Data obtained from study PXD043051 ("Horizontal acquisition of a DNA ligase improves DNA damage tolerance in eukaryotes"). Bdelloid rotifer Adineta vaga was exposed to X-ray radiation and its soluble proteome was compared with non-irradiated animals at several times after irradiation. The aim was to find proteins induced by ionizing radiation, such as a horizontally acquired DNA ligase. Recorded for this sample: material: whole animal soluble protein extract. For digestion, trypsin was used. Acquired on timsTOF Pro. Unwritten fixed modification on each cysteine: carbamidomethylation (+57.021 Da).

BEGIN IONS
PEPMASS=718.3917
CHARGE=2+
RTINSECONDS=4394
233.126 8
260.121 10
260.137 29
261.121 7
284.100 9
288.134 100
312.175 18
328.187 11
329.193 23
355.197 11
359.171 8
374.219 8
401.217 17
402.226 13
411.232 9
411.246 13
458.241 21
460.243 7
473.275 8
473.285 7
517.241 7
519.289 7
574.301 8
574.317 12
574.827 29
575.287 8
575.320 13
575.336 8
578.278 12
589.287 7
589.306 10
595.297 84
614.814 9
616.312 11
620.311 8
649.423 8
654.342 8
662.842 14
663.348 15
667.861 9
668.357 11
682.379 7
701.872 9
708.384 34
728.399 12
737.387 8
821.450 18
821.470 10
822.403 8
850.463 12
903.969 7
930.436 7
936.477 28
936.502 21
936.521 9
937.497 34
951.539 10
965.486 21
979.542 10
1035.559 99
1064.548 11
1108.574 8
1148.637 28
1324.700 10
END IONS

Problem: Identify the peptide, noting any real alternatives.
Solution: TWIVDLLHEPGR
How sure: 99%

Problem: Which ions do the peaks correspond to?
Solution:
329.19  y3
458.24  y4
595.30  y5
708.38  y6
821.47  y7
411.23  y7^2
936.50  y8
1035.56  y9
1148.64  y10
574.83  y10^2
667.86  y11^2
288.13  b2
401.22  b3
728.40  b6
578.28  y5-NH3
402.23  y7-H2O^2
460.24  y8-NH3^2
260.14  a2
328.19  int IVD
668.36  y11^2 iso1

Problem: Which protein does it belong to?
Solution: EDR1/CTR1/ARMC3-like peptidase-like domain-containing protein (XAT740_LOCUS40237, A0A815TVZ5, Adineta ricciae), residues 875 to 886 (other genes whose proteins hold it: 8).

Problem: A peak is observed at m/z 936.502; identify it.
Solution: That peak, m/z 936.502, is y8: the last 8 residues (DLLHEPGR), charge 1+.

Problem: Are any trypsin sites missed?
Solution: None.

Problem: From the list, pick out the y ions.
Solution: y3, y4, y5, y6, y7, y8, y9, y10 and y11.